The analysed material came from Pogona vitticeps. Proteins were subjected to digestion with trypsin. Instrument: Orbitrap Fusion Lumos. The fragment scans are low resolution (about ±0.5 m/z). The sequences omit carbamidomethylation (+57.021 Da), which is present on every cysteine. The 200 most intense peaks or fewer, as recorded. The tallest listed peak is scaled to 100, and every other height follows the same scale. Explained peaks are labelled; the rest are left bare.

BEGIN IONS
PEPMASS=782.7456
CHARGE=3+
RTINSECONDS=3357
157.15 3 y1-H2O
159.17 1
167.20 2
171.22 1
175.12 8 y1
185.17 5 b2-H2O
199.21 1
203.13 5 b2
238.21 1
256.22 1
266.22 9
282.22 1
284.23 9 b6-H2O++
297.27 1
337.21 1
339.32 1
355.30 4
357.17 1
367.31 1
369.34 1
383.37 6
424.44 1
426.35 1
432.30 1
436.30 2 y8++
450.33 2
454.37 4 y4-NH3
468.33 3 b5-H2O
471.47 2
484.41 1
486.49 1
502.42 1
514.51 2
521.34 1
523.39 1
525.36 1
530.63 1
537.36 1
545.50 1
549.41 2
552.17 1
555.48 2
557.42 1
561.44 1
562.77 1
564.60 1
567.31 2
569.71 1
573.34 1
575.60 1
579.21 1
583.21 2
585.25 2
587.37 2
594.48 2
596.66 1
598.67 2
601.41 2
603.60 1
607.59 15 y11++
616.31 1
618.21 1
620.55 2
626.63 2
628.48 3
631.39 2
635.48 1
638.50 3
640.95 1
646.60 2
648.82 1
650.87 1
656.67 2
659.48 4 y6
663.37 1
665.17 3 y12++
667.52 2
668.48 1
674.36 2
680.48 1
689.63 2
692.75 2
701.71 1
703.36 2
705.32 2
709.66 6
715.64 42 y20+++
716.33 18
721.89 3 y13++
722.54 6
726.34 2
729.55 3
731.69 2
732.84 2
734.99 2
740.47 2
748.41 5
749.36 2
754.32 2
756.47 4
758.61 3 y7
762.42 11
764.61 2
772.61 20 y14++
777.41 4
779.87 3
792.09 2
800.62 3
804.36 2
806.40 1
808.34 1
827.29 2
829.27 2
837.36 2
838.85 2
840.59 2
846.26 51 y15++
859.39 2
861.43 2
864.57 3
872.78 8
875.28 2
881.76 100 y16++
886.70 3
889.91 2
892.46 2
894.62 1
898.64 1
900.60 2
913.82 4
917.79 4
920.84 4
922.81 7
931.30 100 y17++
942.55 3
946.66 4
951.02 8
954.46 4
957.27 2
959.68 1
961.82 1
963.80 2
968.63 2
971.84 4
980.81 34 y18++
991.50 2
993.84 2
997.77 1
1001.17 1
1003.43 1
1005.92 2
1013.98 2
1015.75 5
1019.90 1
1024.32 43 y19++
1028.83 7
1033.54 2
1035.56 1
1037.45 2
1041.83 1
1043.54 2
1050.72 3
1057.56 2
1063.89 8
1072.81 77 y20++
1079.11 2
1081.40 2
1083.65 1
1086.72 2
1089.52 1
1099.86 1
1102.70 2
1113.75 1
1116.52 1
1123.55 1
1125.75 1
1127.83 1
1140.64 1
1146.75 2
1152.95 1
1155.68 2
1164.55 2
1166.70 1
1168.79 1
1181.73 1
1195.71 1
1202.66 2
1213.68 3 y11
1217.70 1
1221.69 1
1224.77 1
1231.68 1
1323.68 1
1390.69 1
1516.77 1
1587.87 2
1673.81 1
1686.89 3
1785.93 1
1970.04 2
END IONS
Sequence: TTPSVVAFTNDGERLVGMPAKR
Confidence: very strong
Runners-up: none found
Formula: C101H168N30O32S | Theoretical neutral mass: 2345.2162 Da | Precursor error: -0.5 ppm | Intensity explained: 58% | Cleavages seen: 14 of 21 | Taxon: Pogona vitticeps | Precursor neutral mass: 2345.215 Da | Order not shown by the fragments: G12-R14, G17-K21